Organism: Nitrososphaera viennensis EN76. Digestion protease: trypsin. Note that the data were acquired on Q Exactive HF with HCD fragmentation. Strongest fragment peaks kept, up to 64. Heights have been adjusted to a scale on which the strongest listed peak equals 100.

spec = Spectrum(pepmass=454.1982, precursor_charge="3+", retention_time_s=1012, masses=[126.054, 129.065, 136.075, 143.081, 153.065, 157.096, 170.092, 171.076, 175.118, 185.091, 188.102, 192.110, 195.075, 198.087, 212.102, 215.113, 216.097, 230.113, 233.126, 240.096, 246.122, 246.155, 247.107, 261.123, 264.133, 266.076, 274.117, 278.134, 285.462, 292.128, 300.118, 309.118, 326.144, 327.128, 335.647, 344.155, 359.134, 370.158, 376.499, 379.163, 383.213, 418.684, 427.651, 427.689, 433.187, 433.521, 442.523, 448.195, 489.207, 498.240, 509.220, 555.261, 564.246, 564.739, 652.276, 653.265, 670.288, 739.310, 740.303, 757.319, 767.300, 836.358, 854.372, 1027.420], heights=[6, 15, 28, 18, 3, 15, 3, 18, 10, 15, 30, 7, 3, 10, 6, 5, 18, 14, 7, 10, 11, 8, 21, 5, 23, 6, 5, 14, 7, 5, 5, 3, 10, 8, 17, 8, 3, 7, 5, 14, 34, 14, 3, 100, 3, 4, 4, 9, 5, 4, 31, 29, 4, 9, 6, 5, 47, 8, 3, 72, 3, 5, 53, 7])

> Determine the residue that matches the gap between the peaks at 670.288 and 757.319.
Difference 87.031, in line with serine (S) (residue mass 87.032).

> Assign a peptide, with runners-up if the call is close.
NTQYPSN(+0.98)GDHAR
Match confidence: 99%
Other candidates: none in contention

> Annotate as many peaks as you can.
175.12: y1, 246.16: y2, 383.21: y3, 192.11: y3^2, 498.24: y4, 555.26: y5, 278.13: y5^2, 670.29: y6, 335.65: y6^2, 757.32: y7, 379.16: y7^2, 854.37: y8, 427.69: y8^2, 509.22: y9^2, 216.10: b2, 344.16: b3, 652.28: y6-H2O, 653.27: y6-NH3, 739.31: y7-H2O, 370.16: y7-H2O^2, 836.36: y8-H2O, 418.68: y8-H2O^2, 564.25: y10-H2O^2, 564.74: y10-NH3^2, 198.09: b2-H2O, 326.14: b3-H2O, 327.13: b3-NH3, 489.21: b4-H2O, 188.10: a2, 448.20: p-H2O^3, 157.10: int PS-CO, 185.09: int PS, 212.10: int TQ-H2O, 230.11: int TQ, 233.13: int YP-CO, 261.12: int YP, 264.13: int QY-CO, 292.13: int QY, 300.12: int PSN(+0.98), 136.08: immonium Y